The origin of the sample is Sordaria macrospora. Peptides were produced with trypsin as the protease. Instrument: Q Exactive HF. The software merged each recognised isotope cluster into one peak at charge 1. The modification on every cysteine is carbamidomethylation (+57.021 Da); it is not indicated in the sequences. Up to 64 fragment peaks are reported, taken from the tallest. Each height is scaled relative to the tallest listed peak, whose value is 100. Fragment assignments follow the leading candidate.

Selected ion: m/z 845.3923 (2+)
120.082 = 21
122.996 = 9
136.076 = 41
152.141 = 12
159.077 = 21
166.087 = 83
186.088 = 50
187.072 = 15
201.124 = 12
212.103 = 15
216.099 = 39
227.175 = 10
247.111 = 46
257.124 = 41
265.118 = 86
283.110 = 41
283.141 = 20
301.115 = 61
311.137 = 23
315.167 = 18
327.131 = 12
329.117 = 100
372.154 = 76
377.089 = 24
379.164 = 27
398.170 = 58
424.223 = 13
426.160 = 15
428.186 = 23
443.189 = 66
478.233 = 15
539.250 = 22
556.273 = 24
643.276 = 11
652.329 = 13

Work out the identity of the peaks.
329.117 y2+, 428.186 y3+, 643.276 y5+, 187.072 b2+, 301.115 b3+, 372.154 b4+, 443.189 b5+, 556.273 b6+, 265.118 y2-CH4SO+, 426.160 b5-NH3+, 539.250 b6-NH3+, 652.329 b7-NH3+, 159.077 a2+, 186.088 AN internal, 201.124 LS internal, 216.099 SQ internal, 227.175 LL internal, 247.111 VM[Oxidation] internal, 257.124 ANA internal, 315.167 SQV internal, 379.164 SQY internal, 478.233 YSQV internal, 136.076 Y immonium

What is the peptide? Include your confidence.
DANAALLSQYSQVM[Oxidation]Y
How sure: very strong

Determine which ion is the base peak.
m/z: 329.117 | Ion: y2+ | Description: the last 2 residues (MY), charge 1+